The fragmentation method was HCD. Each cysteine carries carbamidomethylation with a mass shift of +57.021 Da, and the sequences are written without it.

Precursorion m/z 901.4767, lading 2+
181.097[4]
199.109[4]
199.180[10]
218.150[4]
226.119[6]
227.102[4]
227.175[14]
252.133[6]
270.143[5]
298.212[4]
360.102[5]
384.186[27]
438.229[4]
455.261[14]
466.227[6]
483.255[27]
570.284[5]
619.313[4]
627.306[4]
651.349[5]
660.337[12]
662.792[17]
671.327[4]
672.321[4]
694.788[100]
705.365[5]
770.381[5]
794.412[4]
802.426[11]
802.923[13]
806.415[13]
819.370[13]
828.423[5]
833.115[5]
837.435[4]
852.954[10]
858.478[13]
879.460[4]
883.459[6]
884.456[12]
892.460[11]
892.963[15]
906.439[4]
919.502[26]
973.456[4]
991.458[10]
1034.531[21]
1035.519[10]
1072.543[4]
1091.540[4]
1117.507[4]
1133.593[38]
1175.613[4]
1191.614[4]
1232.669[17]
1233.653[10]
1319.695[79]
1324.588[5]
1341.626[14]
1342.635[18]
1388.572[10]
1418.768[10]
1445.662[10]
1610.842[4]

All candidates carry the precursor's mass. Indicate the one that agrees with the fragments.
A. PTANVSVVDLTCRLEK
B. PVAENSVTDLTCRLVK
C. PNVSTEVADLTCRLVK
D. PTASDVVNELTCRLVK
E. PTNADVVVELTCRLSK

Select A (PTANVSVVDLTCRLEK).

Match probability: 0.99
Fragment annotation: 181.097 (b2-H2O+) | 199.109 (b2+) | 252.133 (b3-H2O+) | 270.143 (b3+) | 384.186 (b4+) | 455.261 (a5+) | 466.227 (b5-NH3+) | 483.255 (b5+) | 570.284 (b6+) | 651.349 (b7-H2O+) | 705.365 (y5+) | 802.426 (y14++) | 802.923 (y14++ iso1) | 806.415 (y6+) | 828.423 (b15++) | 852.954 (y15++) | 883.459 (b9+) | 892.460 (prec-H2O++) | 892.963 (prec-NH3++) | 919.502 (y7+) | 1034.531 (y8+) | 1133.593 (y9+) | 1232.669 (y10+) | 1319.695 (y11+) | 1418.768 (y12+)